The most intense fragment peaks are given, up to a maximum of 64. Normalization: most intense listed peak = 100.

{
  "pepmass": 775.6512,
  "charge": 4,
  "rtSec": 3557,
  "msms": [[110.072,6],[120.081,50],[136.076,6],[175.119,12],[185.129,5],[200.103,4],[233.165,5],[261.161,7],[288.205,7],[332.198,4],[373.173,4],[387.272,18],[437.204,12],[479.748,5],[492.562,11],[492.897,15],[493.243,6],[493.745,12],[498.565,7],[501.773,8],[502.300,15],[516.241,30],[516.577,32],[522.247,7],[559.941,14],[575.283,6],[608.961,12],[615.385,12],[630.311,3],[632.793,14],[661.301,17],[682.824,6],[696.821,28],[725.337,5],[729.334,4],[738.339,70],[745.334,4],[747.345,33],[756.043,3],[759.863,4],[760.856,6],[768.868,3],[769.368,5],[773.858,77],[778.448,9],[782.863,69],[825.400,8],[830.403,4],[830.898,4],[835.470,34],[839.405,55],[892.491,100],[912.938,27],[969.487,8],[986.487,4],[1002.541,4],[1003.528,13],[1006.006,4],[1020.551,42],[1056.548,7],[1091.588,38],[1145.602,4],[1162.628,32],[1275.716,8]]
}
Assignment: HGANIHDQLYDGATALFLAAQGGYLDVIR - 0.99
PTMs: none; Error: +5.9 ppm; Matched intensity: 86%; Bond coverage: 23 of 28; Protein: Ankyrin repeat domain-containing protein 29 (ANKRD29, Q8N6D5); Protein positions: 134-162; Taxon: Homo sapiens; Observed mass: 3098.576 Da
Peak assignments: y1+ (175.119), y2+ (288.205), y3+ (387.272), y4+ (502.300), y5+ (615.385), y6+ (778.448), y7+ (835.470), y8+ (892.491), y9+ (1020.551), y10+ (1091.588), y11+ (1162.628), y12+ (1275.716), b6+ (630.311), b7+ (745.334), b7++ (373.173), b8++ (437.204), b9+ (986.487), b9++ (493.745), b10++ (575.283), b11++ (632.793), b12++ (661.301), b13++ (696.821), b14++ (747.345), b14+++ (498.565), b15++ (782.863), b15+++ (522.247), b16++ (839.405), b16+++ (559.941), b17++ (912.938), b17+++ (608.961), b18++ (969.487), y9-H2O+ (1002.541), y9-NH3+ (1003.528), y9-H2O++ (501.773), y11-NH3+ (1145.602), b14-H2O++ (738.339), b15-H2O++ (773.858), b16-H2O++ (830.403), b16-NH3++ (830.898), int(AL) (185.129), int(AQ) (200.103), int(LF-CO) (233.165), int(LF) (261.161), int(ALF) (332.198), imm(H) (110.072), imm(F) (120.081), imm(Y) (136.076)

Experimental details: In terms of species, the sample is from Homo sapiens. The protein sample was treated with trypsin for digestion. Fragmentation technique: HCD.